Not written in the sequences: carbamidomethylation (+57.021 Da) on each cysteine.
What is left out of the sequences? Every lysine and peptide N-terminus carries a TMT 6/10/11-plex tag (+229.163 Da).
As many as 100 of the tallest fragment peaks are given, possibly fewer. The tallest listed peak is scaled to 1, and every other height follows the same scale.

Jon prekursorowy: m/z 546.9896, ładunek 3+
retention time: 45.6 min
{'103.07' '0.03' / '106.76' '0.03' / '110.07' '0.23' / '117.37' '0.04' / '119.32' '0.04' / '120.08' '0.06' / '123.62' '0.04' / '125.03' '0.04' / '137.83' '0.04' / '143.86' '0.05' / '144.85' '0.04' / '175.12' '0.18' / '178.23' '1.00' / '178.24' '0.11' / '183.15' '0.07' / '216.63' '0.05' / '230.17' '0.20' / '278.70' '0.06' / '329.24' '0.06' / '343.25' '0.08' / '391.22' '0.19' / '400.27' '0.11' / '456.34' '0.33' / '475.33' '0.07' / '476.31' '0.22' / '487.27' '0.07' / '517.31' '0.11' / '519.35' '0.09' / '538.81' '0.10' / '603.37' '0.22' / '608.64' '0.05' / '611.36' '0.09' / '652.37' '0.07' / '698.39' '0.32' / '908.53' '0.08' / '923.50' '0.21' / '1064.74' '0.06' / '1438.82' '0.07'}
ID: LLM[Oxidation]QPLSSIHVR [near certain, 99%]
Modifications: oxidation on M3; Chemical formula: C70[13C]4H128N19[15N]O19S; Error: -1.2 ppm; Bonds covered: 7 of 11; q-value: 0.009; Protein's organism: Rattus norvegicus; Measured neutral mass: 1637.947 Da; Order taken from the database: P5-L6, S8-V11
Annotated peaks: imm. H at 110.07 | y1 at 175.12 | cleaved tag at 230.17 | b1 at 343.25 | b2 at 456.34 | b3 at 603.37 | y5 at 611.36 | y6 at 698.39 | y8 at 908.53

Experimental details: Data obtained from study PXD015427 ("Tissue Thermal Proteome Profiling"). Sample origin: Rattus norvegicus. The proteins underwent trypsin digestion. The instrument was Q Exactive, and the fragmentation method was HCD.